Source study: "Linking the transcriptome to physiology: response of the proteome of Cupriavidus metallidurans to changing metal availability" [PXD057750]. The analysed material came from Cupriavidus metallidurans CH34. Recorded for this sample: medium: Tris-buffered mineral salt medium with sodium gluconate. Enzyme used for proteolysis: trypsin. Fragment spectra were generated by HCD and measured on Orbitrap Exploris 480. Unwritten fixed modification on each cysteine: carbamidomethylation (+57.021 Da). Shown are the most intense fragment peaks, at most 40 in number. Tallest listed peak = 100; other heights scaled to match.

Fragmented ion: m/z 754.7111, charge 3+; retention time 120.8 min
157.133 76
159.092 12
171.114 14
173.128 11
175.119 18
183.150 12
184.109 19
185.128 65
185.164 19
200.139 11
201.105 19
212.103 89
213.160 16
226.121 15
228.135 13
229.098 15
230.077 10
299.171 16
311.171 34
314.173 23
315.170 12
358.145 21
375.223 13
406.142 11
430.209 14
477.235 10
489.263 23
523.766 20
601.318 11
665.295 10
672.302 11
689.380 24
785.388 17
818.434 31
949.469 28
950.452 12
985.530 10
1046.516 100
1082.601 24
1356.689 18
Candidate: ALEYMGLQPNVPMESINIDK
Est. probability: 0.99
Modified residues: none
Monoisotopic mass: 2261.1072 Da
Mass error: +1.9 ppm
Bonds covered: 11 of 19
Protein's organism: Cupriavidus metallidurans
Observed mass: 2261.111 Da
Order taken from the database: A1-L2, M5-G6, L7-Q8, P9-V11, S15-I16, I18-K20
Annotated peaks:
375.223 y3
489.263 y4
689.380 y6
818.434 y7
949.469 y8
1046.516 y9
523.766 y9 2+
1356.689 y12
185.128 b2
314.173 b3
477.235 b4
665.295 b6
157.133 a2
171.114 GL internal
184.109 PN-CO internal
200.139 IN-CO internal
212.103 PN internal
226.121 QP internal
228.135 IN internal
299.171 GLQ internal
311.171 PNV internal
358.145 PME internal
430.209 MGLQ internal
672.302 PMESIN internal